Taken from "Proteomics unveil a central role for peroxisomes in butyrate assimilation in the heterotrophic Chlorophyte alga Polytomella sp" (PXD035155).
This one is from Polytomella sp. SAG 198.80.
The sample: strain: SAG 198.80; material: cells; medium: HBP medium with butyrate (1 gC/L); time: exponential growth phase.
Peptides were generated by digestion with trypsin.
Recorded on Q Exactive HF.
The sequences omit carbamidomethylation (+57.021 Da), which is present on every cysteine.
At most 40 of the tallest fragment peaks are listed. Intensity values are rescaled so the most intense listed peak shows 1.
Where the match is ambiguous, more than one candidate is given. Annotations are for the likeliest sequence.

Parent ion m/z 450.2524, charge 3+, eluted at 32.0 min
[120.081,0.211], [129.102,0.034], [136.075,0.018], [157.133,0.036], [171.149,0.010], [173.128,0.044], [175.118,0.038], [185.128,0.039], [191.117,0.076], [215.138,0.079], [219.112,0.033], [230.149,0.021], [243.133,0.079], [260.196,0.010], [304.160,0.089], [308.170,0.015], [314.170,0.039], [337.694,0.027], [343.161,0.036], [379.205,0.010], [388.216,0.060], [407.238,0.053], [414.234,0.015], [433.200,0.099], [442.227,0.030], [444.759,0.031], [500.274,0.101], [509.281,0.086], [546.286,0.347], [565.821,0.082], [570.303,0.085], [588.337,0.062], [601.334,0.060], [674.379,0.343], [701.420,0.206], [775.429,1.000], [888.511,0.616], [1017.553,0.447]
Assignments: [(175.118, "y1+ +R"), (304.160, "y2+ +E"), (433.200, "y3+ +E"), (546.286, "y4+ +L"), (674.379, "y5+ +K"), (337.694, "y5++"), (775.429, "y6+ +T"), (388.216, "y6++"), (888.511, "y7+ +I"), (444.759, "y7++"), (1017.553, "y8+ +E"), (509.281, "y8++"), (565.821, "y9++ +L"), (601.334, "y10++ +A"), (219.112, "b2+ +FA"), (500.274, "y8-H2O++"), (191.117, "a2+"), (157.133, "int. AL-CO"), (185.128, "int. AL"), (215.138, "int. IT"), (230.149, "int. TK"), (243.133, "int. LE"), (314.170, "int. ALE"), (120.081, "imm F")]
Sequence: FALEITKLEER (prob. 0.99)
Elemental formula: C61H101N15O19; Precursor mass error: -3.3 ppm; Matched intensity: 87%; Bond coverage: 10 of 10; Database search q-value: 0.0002; Measured neutral mass: 1347.735 Da; Residues the ladder does not order: none